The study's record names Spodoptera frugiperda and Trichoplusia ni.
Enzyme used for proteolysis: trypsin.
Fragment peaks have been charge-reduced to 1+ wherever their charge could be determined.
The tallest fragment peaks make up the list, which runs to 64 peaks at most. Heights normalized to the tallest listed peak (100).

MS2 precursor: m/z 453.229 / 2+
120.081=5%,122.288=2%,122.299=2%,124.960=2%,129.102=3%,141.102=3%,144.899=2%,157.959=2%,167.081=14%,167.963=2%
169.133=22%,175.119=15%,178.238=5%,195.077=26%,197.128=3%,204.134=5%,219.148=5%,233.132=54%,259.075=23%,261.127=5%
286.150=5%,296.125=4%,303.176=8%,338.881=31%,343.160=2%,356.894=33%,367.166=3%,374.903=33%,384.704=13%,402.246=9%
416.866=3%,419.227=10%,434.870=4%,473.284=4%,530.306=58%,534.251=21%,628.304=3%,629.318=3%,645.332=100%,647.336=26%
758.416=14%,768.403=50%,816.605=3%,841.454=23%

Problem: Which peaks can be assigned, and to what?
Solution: 175.119 y1, 197.128 b2-CH4SO, 233.132 a2, 261.127 b2, 286.150 y2-NH3, 303.176 y2, 343.160 int DGAV, 402.246 y3, 473.284 y4, 530.306 y5, 628.304 y6-NH3, 645.332 y6, 758.416 y7

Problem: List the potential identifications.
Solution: M[+15.9949]LDGAVQR
How sure: very strong, 99%